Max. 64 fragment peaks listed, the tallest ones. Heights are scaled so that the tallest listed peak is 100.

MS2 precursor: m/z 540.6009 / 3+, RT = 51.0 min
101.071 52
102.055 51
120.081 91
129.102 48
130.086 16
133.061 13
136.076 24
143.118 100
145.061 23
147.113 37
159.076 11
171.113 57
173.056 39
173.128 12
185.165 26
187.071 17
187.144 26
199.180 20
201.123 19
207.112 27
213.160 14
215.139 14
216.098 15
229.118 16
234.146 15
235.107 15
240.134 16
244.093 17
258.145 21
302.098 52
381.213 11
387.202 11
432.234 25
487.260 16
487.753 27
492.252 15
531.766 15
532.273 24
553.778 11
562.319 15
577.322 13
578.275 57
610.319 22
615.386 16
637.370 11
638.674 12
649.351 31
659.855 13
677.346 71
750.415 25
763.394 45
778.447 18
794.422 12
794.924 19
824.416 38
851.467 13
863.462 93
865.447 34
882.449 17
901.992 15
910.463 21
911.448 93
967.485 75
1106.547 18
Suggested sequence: DGEVLDQPENFKTK (0.99)
Error: -1.8 ppm; Matched intensity: 35%; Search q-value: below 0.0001; Neutral mass: 1618.781 Da
Peak assignments: y1 = 147.113, y5 = 637.370, y7 = 863.462, y7++ = 432.234, y9 = 1106.547, y9++ = 553.778, y10++ = 610.319, y11++ = 659.855, b2 = 173.056, b3 = 302.098, y1-H2O = 129.102, y1-NH3 = 130.086, y8-H2O++ = 487.260, y8-NH3++ = 487.753, a2 = 145.061, Imm-Q = 101.071, Imm-E = 102.055, Imm-F = 120.081
Likely also present: IGFNSSAGISK/2 at m/z 540.79, with b2 = 171.113, y2 = 234.146, y6 = 562.319, y7 = 649.351, y8 = 763.394, y9 = 910.463, y10 = 967.485

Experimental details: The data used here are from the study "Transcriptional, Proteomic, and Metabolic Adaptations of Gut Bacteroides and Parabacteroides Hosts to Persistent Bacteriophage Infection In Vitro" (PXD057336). The proteins were cleaved with trypsin. MS/MS on Orbitrap Exploris 480, fragmentation by HCD.